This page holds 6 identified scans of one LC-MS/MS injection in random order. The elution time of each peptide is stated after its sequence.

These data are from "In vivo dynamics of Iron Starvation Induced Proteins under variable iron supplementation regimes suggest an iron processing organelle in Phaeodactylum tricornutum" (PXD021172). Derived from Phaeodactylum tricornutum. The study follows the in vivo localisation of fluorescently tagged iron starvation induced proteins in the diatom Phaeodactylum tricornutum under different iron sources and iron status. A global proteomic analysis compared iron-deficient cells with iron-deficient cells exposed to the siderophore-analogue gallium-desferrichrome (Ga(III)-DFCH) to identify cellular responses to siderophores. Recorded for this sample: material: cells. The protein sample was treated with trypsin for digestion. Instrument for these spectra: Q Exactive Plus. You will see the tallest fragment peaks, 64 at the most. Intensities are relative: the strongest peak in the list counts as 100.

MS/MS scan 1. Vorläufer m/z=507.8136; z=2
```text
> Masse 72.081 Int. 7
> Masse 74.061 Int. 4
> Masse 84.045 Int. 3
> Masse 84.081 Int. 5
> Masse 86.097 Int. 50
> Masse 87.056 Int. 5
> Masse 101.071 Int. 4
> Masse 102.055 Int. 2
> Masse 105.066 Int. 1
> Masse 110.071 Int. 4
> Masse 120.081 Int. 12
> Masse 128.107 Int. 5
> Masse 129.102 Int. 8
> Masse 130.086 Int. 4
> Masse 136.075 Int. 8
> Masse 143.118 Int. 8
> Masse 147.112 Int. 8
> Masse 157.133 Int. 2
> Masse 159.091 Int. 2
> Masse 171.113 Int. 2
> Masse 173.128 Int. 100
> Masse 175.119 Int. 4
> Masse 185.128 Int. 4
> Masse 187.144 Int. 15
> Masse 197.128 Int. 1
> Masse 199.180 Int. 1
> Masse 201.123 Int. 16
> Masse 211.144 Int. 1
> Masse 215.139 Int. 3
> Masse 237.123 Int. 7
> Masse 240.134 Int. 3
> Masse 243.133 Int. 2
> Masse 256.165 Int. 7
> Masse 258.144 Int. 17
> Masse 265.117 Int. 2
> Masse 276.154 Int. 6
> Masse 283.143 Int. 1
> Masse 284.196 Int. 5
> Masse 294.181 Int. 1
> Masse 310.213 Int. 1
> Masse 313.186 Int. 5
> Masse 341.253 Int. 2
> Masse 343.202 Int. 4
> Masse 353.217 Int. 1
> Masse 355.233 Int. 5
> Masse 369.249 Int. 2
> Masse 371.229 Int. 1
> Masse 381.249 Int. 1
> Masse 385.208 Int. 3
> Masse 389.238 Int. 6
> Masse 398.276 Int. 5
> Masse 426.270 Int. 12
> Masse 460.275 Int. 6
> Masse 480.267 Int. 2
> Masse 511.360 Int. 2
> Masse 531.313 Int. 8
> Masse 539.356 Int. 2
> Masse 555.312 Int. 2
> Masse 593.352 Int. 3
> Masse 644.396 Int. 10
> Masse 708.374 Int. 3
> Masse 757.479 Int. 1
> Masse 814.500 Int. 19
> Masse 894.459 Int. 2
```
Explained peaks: y_1 (147.112), y_2 (276.154), y_3 (389.238), y_4 (460.275), y_5 (531.313), y_6 (644.396), y_7 (757.479), y_8 (814.500), b_2 (201.123), b_3 (258.144), b_4 (371.229), y_1-H2O (129.102), y_1-NH3 (130.086), b_3-H2O (240.134), b_4-H2O (353.217), a_2 (173.128), internal IG-CO (143.118), internal LA-CO (157.133), internal IG (171.113), internal LA (185.128), internal IE (243.133), internal LAA (256.165), internal IGI (284.196), internal GILA (355.233), internal ILAA (369.249), internal AAIE (385.208), immonium E-H2O (84.045), immonium K-NH3 (84.081), immonium L/I (86.097), immonium E (102.055)
First choice: SIGILAAIEK
Confidence: very strong
Probable second peptide in the scan: TLTYFWDLHPAR/3 at m/z 507.26, with y_1 (175.119), b_2 (215.139), y_4 (480.267), y_5 (593.352), y_6 (708.374), y_7 (894.459)
RT: 55.5 min

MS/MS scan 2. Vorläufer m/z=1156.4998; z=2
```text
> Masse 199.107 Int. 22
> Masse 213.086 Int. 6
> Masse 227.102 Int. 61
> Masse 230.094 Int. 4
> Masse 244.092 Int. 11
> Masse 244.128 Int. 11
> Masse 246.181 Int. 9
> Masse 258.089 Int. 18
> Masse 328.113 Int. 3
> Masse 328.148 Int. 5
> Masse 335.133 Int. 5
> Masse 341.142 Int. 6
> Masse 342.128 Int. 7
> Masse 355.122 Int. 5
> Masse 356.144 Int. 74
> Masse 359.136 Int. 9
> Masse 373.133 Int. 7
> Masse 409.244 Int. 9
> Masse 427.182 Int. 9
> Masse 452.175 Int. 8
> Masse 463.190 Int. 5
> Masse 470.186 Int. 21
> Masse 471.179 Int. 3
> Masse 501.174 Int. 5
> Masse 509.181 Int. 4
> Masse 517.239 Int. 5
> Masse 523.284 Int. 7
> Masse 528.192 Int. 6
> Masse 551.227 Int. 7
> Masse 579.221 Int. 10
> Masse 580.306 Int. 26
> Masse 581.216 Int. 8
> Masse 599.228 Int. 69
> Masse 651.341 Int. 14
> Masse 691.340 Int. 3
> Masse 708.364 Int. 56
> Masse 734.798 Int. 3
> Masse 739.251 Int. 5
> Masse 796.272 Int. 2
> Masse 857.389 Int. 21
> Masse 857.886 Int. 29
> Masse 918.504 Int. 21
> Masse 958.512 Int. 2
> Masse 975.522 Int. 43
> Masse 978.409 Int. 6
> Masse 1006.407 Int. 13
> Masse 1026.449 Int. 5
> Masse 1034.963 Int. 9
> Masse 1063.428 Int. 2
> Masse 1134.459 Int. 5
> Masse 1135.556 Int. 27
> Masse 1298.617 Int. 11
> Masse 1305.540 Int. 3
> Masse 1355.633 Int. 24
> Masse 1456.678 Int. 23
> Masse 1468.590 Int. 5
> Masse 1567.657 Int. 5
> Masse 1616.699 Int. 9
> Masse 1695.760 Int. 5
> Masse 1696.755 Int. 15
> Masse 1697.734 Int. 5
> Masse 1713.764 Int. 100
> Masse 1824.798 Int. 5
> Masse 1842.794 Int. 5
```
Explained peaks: y_2 (246.181), y_3 (409.244), y_4 (523.284), y_5 (580.306), y_6 (651.341), y_7 (708.364), y_9 (918.504), y_10 (975.522), y_11 (1135.556), y_12 (1298.617), y_13 (1355.633), y_14 (1456.678), y_15 (1616.699), y_16 (1713.764), y_16 2+ (857.389), y_17 (1842.794), y_19 2+ (1034.963), b_3 (244.092), b_4 (341.142), b_5 (470.186), b_6 (599.228), y_7-NH3 (691.340), y_16-H2O (1695.760), y_16-NH3 (1696.755), y_17-H2O (1824.798), y_19-NH3 2+ (1026.449), b_5-H2O (452.175), b_6-H2O (581.216), internal PE-CO (199.107), internal DP (213.086), internal PE (227.102), internal PC(+57.02)-CO (230.094), internal PC(+57.02) (258.089), internal GNY (335.133), internal DPE (342.128), internal PEE (356.144), internal PC(+57.02)T (359.136), internal PC(+57.02)TGY (579.221), internal PC(+57.02)TGYC(+57.02) (739.251), y_16 2+ isotope (857.886)
First choice: AGDPEEPC(+57.02)TGYC(+57.02)GPIGAGNYVK
Confidence: very strong
RT: 44.6 min

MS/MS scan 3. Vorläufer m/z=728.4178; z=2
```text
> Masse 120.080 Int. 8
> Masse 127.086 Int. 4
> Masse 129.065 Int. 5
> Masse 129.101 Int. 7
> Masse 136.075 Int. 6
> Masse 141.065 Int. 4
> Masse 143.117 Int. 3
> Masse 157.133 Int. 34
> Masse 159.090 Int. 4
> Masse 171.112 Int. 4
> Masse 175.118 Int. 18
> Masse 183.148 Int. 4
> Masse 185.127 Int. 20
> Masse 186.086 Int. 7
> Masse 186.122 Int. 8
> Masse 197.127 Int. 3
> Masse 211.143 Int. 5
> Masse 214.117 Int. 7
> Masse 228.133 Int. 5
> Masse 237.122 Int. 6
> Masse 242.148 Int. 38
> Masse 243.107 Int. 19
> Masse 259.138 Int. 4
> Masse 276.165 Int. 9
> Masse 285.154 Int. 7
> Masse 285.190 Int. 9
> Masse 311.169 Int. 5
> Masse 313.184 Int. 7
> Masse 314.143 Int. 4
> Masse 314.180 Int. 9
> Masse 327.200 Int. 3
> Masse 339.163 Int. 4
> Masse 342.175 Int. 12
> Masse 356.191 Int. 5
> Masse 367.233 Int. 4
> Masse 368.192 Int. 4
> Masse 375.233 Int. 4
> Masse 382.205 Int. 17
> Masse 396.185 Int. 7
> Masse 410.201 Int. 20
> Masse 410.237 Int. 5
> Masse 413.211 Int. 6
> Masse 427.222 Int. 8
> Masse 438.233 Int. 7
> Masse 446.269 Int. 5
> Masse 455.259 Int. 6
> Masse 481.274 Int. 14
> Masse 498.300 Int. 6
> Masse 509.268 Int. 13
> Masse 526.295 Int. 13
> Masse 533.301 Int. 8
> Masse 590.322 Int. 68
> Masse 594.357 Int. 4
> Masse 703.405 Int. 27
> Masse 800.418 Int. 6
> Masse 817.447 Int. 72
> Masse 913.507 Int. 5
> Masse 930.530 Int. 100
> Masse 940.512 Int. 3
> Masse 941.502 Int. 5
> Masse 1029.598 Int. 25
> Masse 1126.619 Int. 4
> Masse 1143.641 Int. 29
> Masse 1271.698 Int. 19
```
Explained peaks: y_1 (175.118), y_2 (276.165), y_3 (375.233), y_4 (446.269), y_5 (533.301), y_6 (590.322), y_7 (703.405), y_8 (817.447), y_9 (930.530), y_10 (1029.598), y_11 (1143.641), y_13 (1271.698), b_2 (185.127), b_3 (242.148), b_4 (313.184), b_6 (526.295), y_2-NH3 (259.138), y_8-NH3 (800.418), y_9-NH3 (913.507), y_11-NH3 (1126.619), b_5-NH3 (410.201), b_6-NH3 (509.268), a_2 (157.133), a_4 (285.190), a_6 (498.300), internal GA (129.065), internal LG-CO (143.117), internal LG (171.112), internal AN (186.086), internal NV-CO (186.122), internal NV (214.117), internal LN (228.133), internal GAN (243.107), internal ANV (285.154), internal NVL (327.200), internal GANV (342.175), internal LGAN (356.191)
First choice: ALGANVLNIGSAVTR
Confidence: very strong
RT: 54.0 min

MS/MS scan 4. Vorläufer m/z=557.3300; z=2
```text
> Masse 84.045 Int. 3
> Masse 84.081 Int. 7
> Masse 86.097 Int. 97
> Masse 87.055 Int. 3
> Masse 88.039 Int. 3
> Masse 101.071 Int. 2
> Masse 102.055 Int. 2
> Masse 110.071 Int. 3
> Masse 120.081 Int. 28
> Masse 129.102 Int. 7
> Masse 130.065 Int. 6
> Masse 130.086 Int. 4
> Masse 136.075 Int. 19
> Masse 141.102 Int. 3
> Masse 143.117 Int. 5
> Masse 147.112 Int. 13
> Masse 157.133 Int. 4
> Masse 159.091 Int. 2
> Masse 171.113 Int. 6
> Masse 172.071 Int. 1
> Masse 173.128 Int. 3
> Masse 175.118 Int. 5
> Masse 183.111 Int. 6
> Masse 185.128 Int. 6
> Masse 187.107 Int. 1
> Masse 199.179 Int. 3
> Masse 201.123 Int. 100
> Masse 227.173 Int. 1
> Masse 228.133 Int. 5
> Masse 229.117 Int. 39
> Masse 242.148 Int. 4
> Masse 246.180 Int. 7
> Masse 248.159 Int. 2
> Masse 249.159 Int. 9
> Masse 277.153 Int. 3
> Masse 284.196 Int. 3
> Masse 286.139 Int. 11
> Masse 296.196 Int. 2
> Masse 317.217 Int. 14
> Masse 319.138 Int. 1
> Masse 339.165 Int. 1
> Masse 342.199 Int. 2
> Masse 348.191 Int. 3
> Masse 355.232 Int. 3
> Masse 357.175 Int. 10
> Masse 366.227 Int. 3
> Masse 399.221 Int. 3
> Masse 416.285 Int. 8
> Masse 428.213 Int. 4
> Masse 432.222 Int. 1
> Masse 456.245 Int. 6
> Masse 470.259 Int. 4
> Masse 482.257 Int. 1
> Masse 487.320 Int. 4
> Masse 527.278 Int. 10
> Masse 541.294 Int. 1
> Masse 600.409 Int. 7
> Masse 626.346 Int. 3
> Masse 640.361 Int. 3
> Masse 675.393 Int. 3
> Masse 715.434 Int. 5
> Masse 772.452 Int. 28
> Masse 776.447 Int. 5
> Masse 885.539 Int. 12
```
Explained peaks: y_1 (147.112), y_2 (246.180), y_3 (317.217), y_4 (416.285), y_5 (487.320), y_6 (600.409), y_7 (715.434), y_8 (772.452), y_9 (885.539), b_2 (229.117), b_3 (342.199), b_4 (399.221), y_1-H2O (129.102), y_1-NH3 (130.086), a_1 (88.039), a_2 (201.123), internal LG-CO (143.117), internal LA-CO (157.133), internal LG (171.113), internal LA (185.128), internal LL-CO (199.179), internal LL (227.173), internal AVA (242.148), internal LLG (284.196), internal LGD (286.139), internal LAVA (355.232), internal GDLA (357.175), immonium K-NH3 (84.081), immonium L/I (86.097)
First choice: DLLGDLAVAVK
Confidence: very strong
RT: 72.4 min

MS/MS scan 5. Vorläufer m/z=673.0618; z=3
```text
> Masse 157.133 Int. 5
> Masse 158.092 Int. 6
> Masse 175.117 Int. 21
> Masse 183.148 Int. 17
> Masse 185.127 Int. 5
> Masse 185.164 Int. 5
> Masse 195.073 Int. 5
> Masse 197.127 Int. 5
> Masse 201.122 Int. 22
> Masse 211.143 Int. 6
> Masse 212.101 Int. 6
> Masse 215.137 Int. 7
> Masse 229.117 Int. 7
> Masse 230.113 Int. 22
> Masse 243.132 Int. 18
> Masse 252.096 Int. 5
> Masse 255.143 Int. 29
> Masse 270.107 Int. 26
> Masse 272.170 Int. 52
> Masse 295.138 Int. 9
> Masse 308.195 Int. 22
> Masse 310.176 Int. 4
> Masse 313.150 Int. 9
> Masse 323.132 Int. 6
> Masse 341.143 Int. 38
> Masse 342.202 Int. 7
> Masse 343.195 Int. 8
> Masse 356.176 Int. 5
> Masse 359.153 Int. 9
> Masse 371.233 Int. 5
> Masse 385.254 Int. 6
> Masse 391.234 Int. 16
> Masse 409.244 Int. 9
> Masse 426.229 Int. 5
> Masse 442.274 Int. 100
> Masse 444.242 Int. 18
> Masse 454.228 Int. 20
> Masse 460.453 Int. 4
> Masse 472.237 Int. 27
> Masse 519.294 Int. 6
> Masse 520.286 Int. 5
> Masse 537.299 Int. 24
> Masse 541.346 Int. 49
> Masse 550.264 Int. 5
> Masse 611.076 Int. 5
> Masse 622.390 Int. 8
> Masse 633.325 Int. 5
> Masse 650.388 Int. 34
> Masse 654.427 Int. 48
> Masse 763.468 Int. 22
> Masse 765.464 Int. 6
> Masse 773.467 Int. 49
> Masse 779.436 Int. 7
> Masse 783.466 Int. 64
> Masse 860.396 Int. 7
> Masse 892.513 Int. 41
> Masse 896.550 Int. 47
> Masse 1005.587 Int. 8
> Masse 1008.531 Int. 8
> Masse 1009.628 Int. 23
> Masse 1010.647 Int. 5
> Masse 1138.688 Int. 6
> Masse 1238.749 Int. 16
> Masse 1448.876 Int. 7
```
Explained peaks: y_1 (175.117), y_2 (272.170), y_3 (385.254), y_4 (442.274), y_5 (541.346), y_6 (654.427), y_7 (783.466), y_8 (896.550), y_9 (1009.628), y_11 (1238.749), y_13 (1448.876), y_14 2+ (773.467), b_4 (359.153), b_5 (472.237), b_10 (1008.531), y_1-NH3 (158.092), y_2-NH3 (255.143), y_7-H2O (765.464), b_3-H2O (270.107), b_4-H2O (341.143), b_5-H2O (454.228), a_5 (444.242), internal AL-CO (157.133), internal LP-CO (183.148), internal AL (185.127), internal IT-H2O (197.127), internal LP (211.143), internal TQ-H2O (212.101), internal IT (215.137), internal TQ (230.113), internal IE (243.132), internal LPP (308.195), internal ELV (342.202), internal ITQ (343.195), internal PPIT (409.244), internal PPITQ (537.299), internal PPITQL (650.388)
First choice: EGTALPPITQLIELVGIPR
Confidence: very strong
RT: 97.5 min

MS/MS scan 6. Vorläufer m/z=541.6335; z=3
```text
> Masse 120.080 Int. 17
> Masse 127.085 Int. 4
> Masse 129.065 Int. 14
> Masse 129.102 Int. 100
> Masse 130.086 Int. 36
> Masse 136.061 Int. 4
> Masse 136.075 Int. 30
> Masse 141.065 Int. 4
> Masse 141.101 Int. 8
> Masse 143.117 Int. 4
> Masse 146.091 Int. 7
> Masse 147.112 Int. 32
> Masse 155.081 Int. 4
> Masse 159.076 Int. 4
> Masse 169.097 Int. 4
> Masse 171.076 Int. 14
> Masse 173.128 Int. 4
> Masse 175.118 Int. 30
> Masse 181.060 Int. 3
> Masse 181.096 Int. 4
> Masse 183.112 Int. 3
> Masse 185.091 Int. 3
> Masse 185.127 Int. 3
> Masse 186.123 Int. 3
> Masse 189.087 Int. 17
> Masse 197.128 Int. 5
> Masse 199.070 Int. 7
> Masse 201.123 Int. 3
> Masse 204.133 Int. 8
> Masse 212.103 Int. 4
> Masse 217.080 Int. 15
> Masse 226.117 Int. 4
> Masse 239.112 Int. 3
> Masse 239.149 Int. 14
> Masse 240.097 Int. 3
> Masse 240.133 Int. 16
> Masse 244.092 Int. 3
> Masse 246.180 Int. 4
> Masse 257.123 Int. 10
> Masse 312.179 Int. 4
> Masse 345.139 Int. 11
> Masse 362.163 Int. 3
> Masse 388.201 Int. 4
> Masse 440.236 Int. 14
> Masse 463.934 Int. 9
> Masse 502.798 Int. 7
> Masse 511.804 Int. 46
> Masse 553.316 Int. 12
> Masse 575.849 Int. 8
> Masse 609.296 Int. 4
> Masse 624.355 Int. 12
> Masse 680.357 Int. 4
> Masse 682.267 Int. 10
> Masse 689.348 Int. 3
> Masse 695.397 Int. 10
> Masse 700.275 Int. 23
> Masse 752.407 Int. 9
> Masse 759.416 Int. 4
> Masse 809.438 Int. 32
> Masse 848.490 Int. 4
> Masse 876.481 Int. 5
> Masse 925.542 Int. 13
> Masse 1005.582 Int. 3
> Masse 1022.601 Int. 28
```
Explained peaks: y_1 (147.112), y_2 (246.180), y_8 (925.542), y_9 (1022.601), y_9 2+ (511.804), y_10 2+ (575.849), b_2 (217.080), b_3 (345.139), y_1-H2O (129.102), y_1-NH3 (130.086), y_9-H2O 2+ (502.798), y_12-NH3 2+ (695.397), y_13-H2O 2+ (752.407), b_2-H2O (199.070), b_12-H2O 2+ (680.357), a_2 (189.087)
First choice: TDQQKPPDRLPTVK
Confidence: very strong
RT: 19.2 min